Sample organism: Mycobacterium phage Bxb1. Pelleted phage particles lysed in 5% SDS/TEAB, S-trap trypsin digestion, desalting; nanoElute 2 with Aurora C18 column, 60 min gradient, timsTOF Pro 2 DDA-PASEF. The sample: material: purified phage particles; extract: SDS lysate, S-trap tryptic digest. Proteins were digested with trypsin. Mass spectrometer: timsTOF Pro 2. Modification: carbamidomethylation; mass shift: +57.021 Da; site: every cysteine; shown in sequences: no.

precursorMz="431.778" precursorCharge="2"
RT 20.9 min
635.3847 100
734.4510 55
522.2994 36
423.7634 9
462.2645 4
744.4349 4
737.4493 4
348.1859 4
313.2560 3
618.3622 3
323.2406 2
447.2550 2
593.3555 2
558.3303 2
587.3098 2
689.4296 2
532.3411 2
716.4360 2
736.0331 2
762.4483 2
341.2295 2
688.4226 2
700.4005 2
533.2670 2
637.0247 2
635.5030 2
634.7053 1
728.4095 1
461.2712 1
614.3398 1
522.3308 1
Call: KVLYAIR
Estimated confidence: highly likely
Could also be: none
Formula: C41H71N11O9
Monoisotopic mass: 861.5436 Da
Bond coverage: 3 of 6
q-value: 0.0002
Fragment matches: 522.2994 -> y4, 635.3847 -> y5, 734.4510 -> y6, 341.2295 -> y3-H2O, 618.3622 -> y5-NH3, 323.2406 -> b3-H2O, 558.3303 -> b5-NH3, 313.2560 -> a3